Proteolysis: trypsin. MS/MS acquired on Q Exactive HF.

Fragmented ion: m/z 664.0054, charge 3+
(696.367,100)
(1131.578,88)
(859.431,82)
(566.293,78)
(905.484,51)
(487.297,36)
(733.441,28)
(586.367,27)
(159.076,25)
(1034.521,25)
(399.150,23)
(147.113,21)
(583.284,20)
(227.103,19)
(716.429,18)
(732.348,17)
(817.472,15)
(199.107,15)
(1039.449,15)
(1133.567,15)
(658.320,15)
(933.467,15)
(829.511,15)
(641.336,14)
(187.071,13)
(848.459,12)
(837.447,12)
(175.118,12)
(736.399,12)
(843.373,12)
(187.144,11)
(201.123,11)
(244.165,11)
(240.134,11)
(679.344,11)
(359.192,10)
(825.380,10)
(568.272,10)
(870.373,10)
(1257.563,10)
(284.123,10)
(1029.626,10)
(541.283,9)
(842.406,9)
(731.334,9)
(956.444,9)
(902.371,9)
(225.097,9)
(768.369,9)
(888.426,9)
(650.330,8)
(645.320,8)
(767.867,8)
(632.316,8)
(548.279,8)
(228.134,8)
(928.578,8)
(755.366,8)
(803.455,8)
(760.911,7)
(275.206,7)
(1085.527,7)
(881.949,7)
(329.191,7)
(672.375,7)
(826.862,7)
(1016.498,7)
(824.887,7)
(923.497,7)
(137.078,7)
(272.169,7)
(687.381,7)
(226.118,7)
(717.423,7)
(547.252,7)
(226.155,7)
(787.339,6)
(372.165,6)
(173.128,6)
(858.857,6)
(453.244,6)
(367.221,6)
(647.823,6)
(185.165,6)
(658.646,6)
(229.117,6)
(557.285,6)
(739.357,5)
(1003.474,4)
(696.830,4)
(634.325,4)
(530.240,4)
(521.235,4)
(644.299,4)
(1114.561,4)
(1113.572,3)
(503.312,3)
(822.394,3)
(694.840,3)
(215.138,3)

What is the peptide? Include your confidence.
{"KPQDNLYPEGDFVSRPK": "confident, 99%"}

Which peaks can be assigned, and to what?
y_1 147.113, y_2 244.165, y_4 487.297, y_5 586.367, y_6 733.441, y_6++ 367.221, y_7 848.459, y_8 905.484, y_8++ 453.244, y_9 1034.521, y_10 1131.578, y_10++ 566.293, y_11++ 647.823, b_2 226.155, b_5 583.284, b_6 696.367, b_7 859.431, b_9 1085.527, b_11 1257.563, y_10-H2O 1113.572, y_10-NH3 1114.561, y_10-H2O++ 557.285, b_4-H2O++ 226.118, b_6-NH3 679.344, b_7-NH3 842.406, int EG-CO 159.076, int EG 187.071, int PE-CO 199.107, int PE 227.103, int NL 228.134, int PEG 284.123, int PEGD 399.150, int PQDNL 568.272, int PQDNLY 731.334

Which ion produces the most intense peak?
m/z 696.367 represents b_6, namely the first 6 residues (KPQDNL), charge 1+.

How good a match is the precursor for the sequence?
Calculation gives m/z 664.0058, hence an error of -0.6 ppm.

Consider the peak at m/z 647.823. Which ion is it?
That's y_11++ at m/z 647.823, in other words the last 11 residues (YPEGDFVSRPK), charge 2+.